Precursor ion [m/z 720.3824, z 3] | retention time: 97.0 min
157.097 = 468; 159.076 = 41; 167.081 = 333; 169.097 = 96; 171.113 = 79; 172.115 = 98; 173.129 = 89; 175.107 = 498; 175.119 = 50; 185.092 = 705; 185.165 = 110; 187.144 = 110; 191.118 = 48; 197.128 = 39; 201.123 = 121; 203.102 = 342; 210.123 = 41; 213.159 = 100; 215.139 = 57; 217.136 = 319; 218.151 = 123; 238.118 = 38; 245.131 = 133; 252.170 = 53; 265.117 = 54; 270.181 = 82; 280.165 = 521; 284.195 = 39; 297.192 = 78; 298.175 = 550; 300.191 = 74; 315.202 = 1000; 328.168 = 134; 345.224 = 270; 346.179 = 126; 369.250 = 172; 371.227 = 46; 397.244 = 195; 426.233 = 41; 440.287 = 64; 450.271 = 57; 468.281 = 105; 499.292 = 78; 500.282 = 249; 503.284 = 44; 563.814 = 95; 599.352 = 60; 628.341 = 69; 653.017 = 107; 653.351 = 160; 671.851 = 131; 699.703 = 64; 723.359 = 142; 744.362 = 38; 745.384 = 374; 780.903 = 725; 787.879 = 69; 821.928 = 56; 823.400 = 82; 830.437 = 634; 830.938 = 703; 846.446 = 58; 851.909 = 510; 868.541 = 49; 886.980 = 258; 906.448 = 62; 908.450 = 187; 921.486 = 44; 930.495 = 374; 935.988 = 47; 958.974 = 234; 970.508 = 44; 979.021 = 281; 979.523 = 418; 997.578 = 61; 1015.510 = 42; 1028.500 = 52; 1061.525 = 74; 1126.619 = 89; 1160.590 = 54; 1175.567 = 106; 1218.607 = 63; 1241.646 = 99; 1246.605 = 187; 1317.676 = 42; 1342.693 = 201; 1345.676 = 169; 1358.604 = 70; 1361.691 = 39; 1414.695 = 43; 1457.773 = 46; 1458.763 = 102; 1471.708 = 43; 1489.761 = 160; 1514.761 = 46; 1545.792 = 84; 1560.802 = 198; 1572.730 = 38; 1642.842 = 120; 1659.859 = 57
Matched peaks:
218.151,y2
315.202,y3
500.282,y5
868.541,y8
997.578,y9
499.292,y9^2
1126.619,y10
563.814,y10^2
1241.646,y11
1342.693,y12
671.851,y12^2
1489.761,y13
745.384,y13^2
886.980,y16^2
930.495,y17^2
979.021,y18^2
653.017,y18^3
203.102,b2
1560.802,b14
780.903,b14^2
1659.859,b15
830.437,b15^2
201.123,y2-NH3
297.192,y3-H2O
298.175,y3-NH3
426.233,y4-NH3
921.486,y17-H2O^2
970.508,y18-NH3^2
185.092,b2-H2O
1015.510,b10-H2O
1642.842,b15-NH3
175.107,a2
157.097,internal-VG
169.097,internal-PA
171.113,internal-VA
185.165,internal-IV-CO
213.159,internal-IV
270.181,internal-LVG
284.195,internal-IVA
300.191,internal-SIV
371.227,internal-SIVA
397.244,internal-PSIV
468.281,internal-PSIVA
653.351,y18^3 isotope
830.938,b15^2 isotope
979.523,y18^2 isotope
Best match: TTPSIVAFTDEERLVGQPAK
Estimated confidence: 99%
Modified residues: none
Elemental formula: C95H155N25O32
Theoretical neutral mass: 2158.1270 Da
Error: -0.8 ppm
Cleavages seen: 13 of 19
Source protein: Chaperone protein DnaK (dnaK, Q5LWJ6)
Species: Ruegeria pomeroyi
Precursor neutral mass: 2158.125 Da
Likely interfering peptide: MLTIGAEGAAERDFAPADLGR (3+), giving y1 175.119, b2 245.131, y3 345.224, b3 346.179, y6 628.341, y8 846.446

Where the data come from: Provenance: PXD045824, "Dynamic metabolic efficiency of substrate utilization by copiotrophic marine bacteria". Species listed for the study: Alteromonas macleodii and Ruegeria pomeroyi DSS-3. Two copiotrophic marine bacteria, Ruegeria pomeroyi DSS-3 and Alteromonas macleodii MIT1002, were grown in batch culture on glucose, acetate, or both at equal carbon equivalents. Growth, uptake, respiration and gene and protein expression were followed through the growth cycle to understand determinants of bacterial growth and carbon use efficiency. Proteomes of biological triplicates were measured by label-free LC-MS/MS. Digested with trypsin. Instrument = Orbitrap Fusion.